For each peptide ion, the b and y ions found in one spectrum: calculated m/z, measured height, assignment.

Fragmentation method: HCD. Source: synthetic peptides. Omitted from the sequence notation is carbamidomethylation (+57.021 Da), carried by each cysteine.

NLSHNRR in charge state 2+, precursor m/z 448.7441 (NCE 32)
175.119/100.0 y1
228.134/47.3 b2
291.665/27.0 y4²⁺
315.166/9.5 b3
331.220/4.1 y2
335.181/54.1 y5²⁺
391.723/37.8 y6²⁺
445.263/13.5 y3
452.225/2.7 b4
582.322/12.2 y4
669.354/32.4 y5
722.369/32.4 b6

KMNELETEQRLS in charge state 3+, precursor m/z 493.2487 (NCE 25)
106.050/18.4 y1
219.134/6.1 y2
252.118/2.0 b4²⁺
252.150/4.1 y4²⁺
260.143/2.0 b2
308.660/8.2 b5²⁺
316.672/6.1 y5²⁺
367.196/44.9 y6²⁺
373.181/12.2 b6²⁺
374.186/4.1 b3
375.235/22.4 y3
423.705/10.2 b7²⁺
431.717/4.1 y7²⁺
488.226/4.1 b8²⁺
503.228/73.5 b4
503.294/100.0 y4
616.312/69.4 b5
630.306/30.6 b10²⁺
632.336/55.1 y5
686.848/20.4 b11²⁺
733.384/79.6 y6
745.355/53.1 b6
846.403/12.2 b7
862.427/18.4 y7
975.445/2.0 b8

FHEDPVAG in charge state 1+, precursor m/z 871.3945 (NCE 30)
285.135/76.0 b2
343.198/24.0 y4
414.177/45.0 b3
458.225/6.0 y5
529.204/100.0 b4
626.257/9.0 b5
724.326/8.0 y7
725.325/25.0 b6
796.362/23.0 b7

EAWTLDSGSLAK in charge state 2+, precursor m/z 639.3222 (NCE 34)
147.113/14.0 y1
201.087/15.0 b2
218.150/21.0 y2
331.234/13.0 y3
387.166/10.0 b3
418.266/10.0 y4
475.287/19.0 y5
488.214/7.0 b4
539.282/2.0 y10²⁺
562.320/55.0 y6
677.346/100.0 y7
790.430/85.0 y8
891.478/95.0 y9
1077.557/19.0 y10
1148.595/1.0 y11

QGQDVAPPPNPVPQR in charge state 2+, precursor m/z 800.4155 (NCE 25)
175.119/2.0 y1
314.146/4.0 b3
400.230/16.0 y3
429.173/5.0 b4
501.280/21.0 y9²⁺
528.241/9.0 b5
536.799/2.0 y10²⁺
596.352/5.0 y5
599.278/24.0 b6
696.331/2.0 b7
807.447/3.0 y7
904.500/9.0 y8
1001.553/100.0 y9
1004.480/2.0 b10
1072.590/27.0 y10
1171.658/4.0 y11
1200.601/5.0 b12
1286.685/4.0 y12

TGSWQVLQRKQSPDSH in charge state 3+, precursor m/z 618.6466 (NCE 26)
156.077/54.0 y1
159.076/32.0 b2
228.098/3.0 y4²⁺
243.109/73.0 y2
246.108/16.0 b3
432.188/8.0 b4
455.188/14.0 y4
477.741/18.0 y8²⁺
528.783/2.0 b9²⁺
541.771/29.0 y9²⁺
542.221/17.0 y5
592.830/7.0 b10²⁺
598.313/85.0 y10²⁺
647.847/100.0 y11²⁺
656.860/17.0 b11²⁺
659.315/9.0 b6
670.279/6.0 y6
700.376/7.0 b12²⁺
711.876/92.0 y12²⁺
772.399/3.0 b7
798.374/5.0 y7
804.916/51.0 y13²⁺
806.416/65.0 b14²⁺
848.432/46.0 y14²⁺
849.932/15.0 b15²⁺
876.942/26.0 y15²⁺
900.457/2.0 b8
1056.558/2.0 b9
1082.534/2.0 y9
1184.653/2.0 b10
1195.618/1.0 y10

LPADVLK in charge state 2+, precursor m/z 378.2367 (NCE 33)
147.113/47.0 y1
211.144/9.0 b2
260.197/31.0 y2
282.181/1.0 b3
321.695/100.0 y6²⁺
359.265/20.0 y3
397.208/8.0 b4
474.292/24.0 y4
496.277/16.0 b5
545.329/68.0 y5
642.382/67.0 y6

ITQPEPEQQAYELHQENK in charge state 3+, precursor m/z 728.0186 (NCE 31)
147.113/3.0 y1
215.139/9.0 b2
261.156/9.0 y2
328.162/1.0 y5²⁺
343.198/3.0 b3
390.198/5.0 y3
518.257/10.0 y4
530.757/4.0 y8²⁺
566.275/3.0 y9²⁺
630.304/3.0 y10²⁺
655.316/14.0 y5
694.334/6.0 y11²⁺
758.855/4.0 y12²⁺
768.400/9.0 y6
807.381/100.0 y13²⁺
871.903/6.0 y14²⁺
897.442/11.0 y7
920.429/71.0 y15²⁺
1060.506/16.0 y8
1131.543/15.0 y9
1259.601/6.0 y10
1387.660/4.0 y11
1613.755/6.0 y13

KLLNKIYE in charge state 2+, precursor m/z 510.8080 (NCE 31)
148.060/35.4 y1
242.186/18.8 b2
311.124/100.0 y2
437.281/20.8 b7²⁺
469.313/95.8 b4
552.303/16.7 y4
597.408/31.3 b5
666.346/33.3 y5
710.492/50.0 b6
779.430/52.1 y6
892.514/27.1 y7

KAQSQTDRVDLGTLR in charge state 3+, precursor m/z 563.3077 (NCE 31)
175.119/20.0 y1
200.139/10.0 b2
288.203/1.3 y2
328.198/6.2 b3
446.272/8.8 y4
458.236/5.0 b8²⁺
465.280/28.8 y8²⁺
507.770/1.3 b9²⁺
522.793/3.8 y9²⁺
543.289/2.5 b5
559.356/37.5 y5
565.283/15.0 b10²⁺
573.317/10.0 y10²⁺
621.826/2.5 b11²⁺
637.347/8.8 y11²⁺
650.336/1.3 b12²⁺
674.383/6.2 y6
680.863/38.8 y12²⁺
700.860/3.8 b13²⁺
744.892/57.5 y13²⁺
757.402/2.5 b14²⁺
759.363/2.5 b7
773.452/2.5 y7
780.410/100.0 y14²⁺

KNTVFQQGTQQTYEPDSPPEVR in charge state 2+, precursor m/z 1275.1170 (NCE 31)
175.119/7.0 y1
243.145/6.0 b2
274.187/15.0 y2
443.261/8.0 b4
500.283/12.0 y4
590.330/5.0 b5
597.336/45.0 y5
684.367/100.0 y6
718.388/6.0 b6
846.447/7.0 b7
896.447/99.0 y8
1025.490/18.0 y9
1132.575/6.0 b10
1188.553/17.0 y10
1260.633/7.0 b11
1289.601/20.0 y11
1417.659/6.0 y12
1545.718/6.0 y13
1653.787/19.0 b14
1703.787/21.0 y15
1831.846/12.0 y16
1865.866/10.0 b16

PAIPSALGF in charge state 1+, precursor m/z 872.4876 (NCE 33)
166.086/3.0 y1
169.097/33.0 b2
223.108/5.0 y2
282.181/21.0 b3
336.192/5.0 y3
379.234/4.0 b4
407.229/4.0 y4
466.266/5.0 b5
494.261/2.0 y5
537.303/31.0 b6
591.314/100.0 y6
650.387/11.0 b7
704.398/8.0 y7
707.409/2.0 b8

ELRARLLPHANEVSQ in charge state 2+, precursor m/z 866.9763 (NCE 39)
147.076/25.0 y1
234.108/25.0 y2
399.235/20.3 b3
426.774/6.2 b7²⁺
543.830/35.9 b9²⁺
579.349/21.9 b10²⁺
636.370/59.4 b11²⁺
700.891/100.0 b12²⁺
739.457/7.8 b6
750.426/15.6 b13²⁺
784.358/9.4 y7
793.942/23.4 b14²⁺
802.455/32.8 y14²⁺
852.541/9.4 b7
881.411/14.1 y8
1334.718/9.4 y12